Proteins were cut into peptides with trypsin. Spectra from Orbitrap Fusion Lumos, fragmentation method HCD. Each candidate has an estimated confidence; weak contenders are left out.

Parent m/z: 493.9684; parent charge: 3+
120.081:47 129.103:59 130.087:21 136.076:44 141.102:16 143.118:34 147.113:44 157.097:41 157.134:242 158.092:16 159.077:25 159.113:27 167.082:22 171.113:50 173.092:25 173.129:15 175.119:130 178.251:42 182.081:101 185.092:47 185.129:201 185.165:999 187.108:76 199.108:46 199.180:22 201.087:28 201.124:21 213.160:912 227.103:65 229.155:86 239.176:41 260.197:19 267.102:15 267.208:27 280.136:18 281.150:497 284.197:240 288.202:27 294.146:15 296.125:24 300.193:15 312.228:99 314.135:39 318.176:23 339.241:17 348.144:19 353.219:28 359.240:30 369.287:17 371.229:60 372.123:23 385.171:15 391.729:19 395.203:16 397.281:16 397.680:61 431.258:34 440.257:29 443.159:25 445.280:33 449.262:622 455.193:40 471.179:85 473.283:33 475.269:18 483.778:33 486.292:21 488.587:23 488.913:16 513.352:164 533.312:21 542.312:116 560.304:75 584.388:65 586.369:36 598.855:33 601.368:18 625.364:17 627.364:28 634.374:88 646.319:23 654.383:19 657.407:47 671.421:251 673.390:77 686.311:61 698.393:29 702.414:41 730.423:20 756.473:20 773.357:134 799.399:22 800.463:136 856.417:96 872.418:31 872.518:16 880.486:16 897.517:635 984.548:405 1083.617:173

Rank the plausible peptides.
* IVAIVSPESAPIKR: 0.99

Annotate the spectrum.
a2 at 185.165, b2 at 213.160, y8 at 897.517, y8^2+ at 449.262, y9 at 984.548, y6 at 671.421, int(AI-CO) at 157.134, b3 at 284.197, int(AI) at 185.129, y10 at 1083.617, y4 at 513.352, y7 at 800.463, y1 at 175.119, y10^2+ at 542.312, y12^2+ at 634.374, int(VS) at 187.108, y5 at 584.388, int(PE) at 227.103, int(AIVS) at 371.229, int(VA) at 171.113, int(SP) at 185.092, int(PE-CO) at 199.108, int(SP-CO) at 157.097, int(SPE) at 314.135, int(VA-CO) at 143.118, y11^2+ at 598.855, y8-H2O^2+ at 440.257, int(VS-CO) at 159.113, int(SA) at 159.077, int(SPE-H2O) at 296.125, int(SP-H2O) at 167.082, y10-H2O^2+ at 533.312, y7-H2O^2+ at 391.729, a4 at 369.287, y12-H2O^2+ at 625.364, int(PIK) at 339.241, y1-NH3 at 158.092, y8-NH3 at 880.486, b4 at 397.281, int(IVS) at 300.193, int(PESA) at 385.171

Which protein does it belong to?
Putative regulatory protein Moth_0891 (Moth_0891, Q2RK31), residues 19 to 32; number of other genes with the same peptide: 1.